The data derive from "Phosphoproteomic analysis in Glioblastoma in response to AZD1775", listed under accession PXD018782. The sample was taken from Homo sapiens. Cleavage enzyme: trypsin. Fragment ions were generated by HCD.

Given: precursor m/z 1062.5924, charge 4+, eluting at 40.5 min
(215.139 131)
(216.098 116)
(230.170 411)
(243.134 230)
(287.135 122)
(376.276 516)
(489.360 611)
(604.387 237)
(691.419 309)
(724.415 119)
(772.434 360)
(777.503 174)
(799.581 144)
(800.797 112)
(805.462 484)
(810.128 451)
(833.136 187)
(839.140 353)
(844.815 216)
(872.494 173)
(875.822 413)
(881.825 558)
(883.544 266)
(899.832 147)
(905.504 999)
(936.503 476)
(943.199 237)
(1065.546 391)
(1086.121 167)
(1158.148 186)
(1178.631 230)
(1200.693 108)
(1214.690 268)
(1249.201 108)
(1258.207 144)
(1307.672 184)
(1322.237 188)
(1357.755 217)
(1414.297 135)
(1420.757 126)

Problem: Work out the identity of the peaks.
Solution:
int(LE-CO)	215.139
int(SQ)	216.098
intact tag	230.170
int(LE)	243.134
int(SQA)	287.135
y1	376.276
y2	489.360
y3	604.387
y4	691.419
b13+++	724.415
b15+++	772.434
b8++	777.503
b3	799.581
y5	805.462
b16+++	810.128
b17+++	839.140
b18+++	881.825
b10++	883.544
b19+++	905.504
y6	936.503
b20+++	943.199
y7	1065.546
b13++	1086.121
b15++	1158.148
y8	1178.631
b16++	1214.690
b17-H2O++	1249.201
b17++	1258.207
y9	1307.672
b18++	1322.237
b19++	1357.755
b20++	1414.297
y10	1420.757

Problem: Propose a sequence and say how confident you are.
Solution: [TMT6plex]-IVK[TMT6plex]PNGEK[TMT6plex]PDEFESGISQALLELEMNSDLK[TMT6plex]
Chance of being right: 0.99
Other contenders: none in contention

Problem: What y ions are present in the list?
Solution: y1, y2, y3, y4, y5, y6, y7, y8, y9 and y10.